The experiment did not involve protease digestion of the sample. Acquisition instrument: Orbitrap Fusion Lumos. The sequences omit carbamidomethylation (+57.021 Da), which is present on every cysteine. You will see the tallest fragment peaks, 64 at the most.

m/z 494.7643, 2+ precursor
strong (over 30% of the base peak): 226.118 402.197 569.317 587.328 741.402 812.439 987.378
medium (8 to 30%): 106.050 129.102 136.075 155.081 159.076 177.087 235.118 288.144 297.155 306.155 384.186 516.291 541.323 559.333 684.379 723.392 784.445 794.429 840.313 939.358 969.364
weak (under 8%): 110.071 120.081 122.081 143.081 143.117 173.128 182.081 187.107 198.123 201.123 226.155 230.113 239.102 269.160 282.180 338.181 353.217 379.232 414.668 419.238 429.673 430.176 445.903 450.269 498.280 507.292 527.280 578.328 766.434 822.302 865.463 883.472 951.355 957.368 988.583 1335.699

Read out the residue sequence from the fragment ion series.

The precursor at m/z 494.7643, charge 2+, has a neutral mass of 987.514 Da.

The y-ion series, read from the C-terminus, with a start of 19.018 (water plus a proton):
y1 106.050: +87.032 = S
y2 177.087: +71.037 = A
y(n) 402.197: +225.110 = a gap that could be P + Q
Delta mass, final y ion to intact peptide (MH+): 586.32 = a stretch of undetermined residues

Reading from the N-terminal end, the b series starts at a proton (1.007):
b2 235.118: +234.111 = a gap that could be A + Y, or F + S, or H + P
b3 306.155: +71.037 = A
b5 516.291: +210.136 = a gap that could be L/I + P
b6 587.328: +71.037 = A
b7 684.379: +97.051 = P
b8 741.402: +57.023 = G
b9 812.439: +71.037 = A
b10 883.472: +71.033 = A
Last b ion to MH+ minus water: 87.04 = S

From these steps alone: [234.111]A[210.136]APGAAS.

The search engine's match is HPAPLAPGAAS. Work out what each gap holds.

- HP: calculated 234.112, observed 234.111
- PL: calculated 210.137, observed 210.136
Whole peptide: calculated 987.514 Da, measured 987.514.

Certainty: 99%
Peak assignments:
ion	m/z
y1	106.050
immonium H	110.071
int(AA)	143.081
int(PG)	155.081
y2-18	159.076
y2	177.087
int(APG)	226.118
y3-18	230.113
b2	235.118
int(APL)	282.180
b3-18	288.144
int(APGA)	297.155
b3	306.155
int(APLA)	353.217
int(PAPL)	379.232
y5-18	384.186
y5	402.197
int(PAPLA)	450.269
b5-18	498.280
int(PLAPGA)	507.292
b5	516.291
a6	559.333
b6-18	569.317
b6	587.328
b7	684.379
b8-18	723.392
b8	741.402
a9	784.445
b9-18	794.429
b9	812.439
b10-18	865.463
b10	883.472